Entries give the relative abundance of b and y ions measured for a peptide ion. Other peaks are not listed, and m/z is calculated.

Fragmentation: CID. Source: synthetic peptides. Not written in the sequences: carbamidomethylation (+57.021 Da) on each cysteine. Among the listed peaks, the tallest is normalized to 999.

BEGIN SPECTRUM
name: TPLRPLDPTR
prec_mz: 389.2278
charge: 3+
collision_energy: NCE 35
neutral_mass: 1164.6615
MZ	Abund	assignment
532.814	999	y9²⁺
488.246	53	y4
484.288	999	y8²⁺
468.293	26	b4
427.746	131	y7²⁺
397.232	316	b7²⁺
373.219	578	y3
349.695	53	y6²⁺
339.719	53	b6²⁺
312.192	26	b3
199.108	131	b2
187.113	79	y3²⁺
END SPECTRUM

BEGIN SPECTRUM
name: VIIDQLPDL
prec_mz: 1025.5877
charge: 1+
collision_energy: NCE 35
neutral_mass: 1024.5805
MZ	Abund	assignment
894.493	70	b8
813.435	50	y7
779.466	10	b7
700.351	40	y6
682.413	999	b6
585.324	20	y5
569.329	290	b5
457.266	40	y4
441.271	20	b4
344.182	40	y3
326.244	20	b3
END SPECTRUM

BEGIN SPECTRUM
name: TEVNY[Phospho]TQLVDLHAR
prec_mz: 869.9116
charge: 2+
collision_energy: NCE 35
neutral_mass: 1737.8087
MZ	Abund	assignment
1564.704	70	b13
1508.726	20	y12
1493.667	80	b12
1409.657	110	y11
1356.608	60	b11
1295.614	140	y10
1243.524	130	b10
1128.497	250	b9
1052.585	430	y9
1029.429	170	b8
951.537	240	y8
916.345	90	b7
823.478	410	y7
819.388	60	y13²⁺
788.286	100	b6
782.856	70	b13²⁺
754.867	549	y12²⁺
747.337	40	b12²⁺
710.394	539	y6
705.332	280	y11²⁺
687.239	160	b5
648.311	50	y10²⁺
611.326	999	y5
526.796	70	y9²⁺
496.299	360	y4
444.209	40	b4
412.243	10	y7²⁺
383.215	170	y3
330.166	40	b3
END SPECTRUM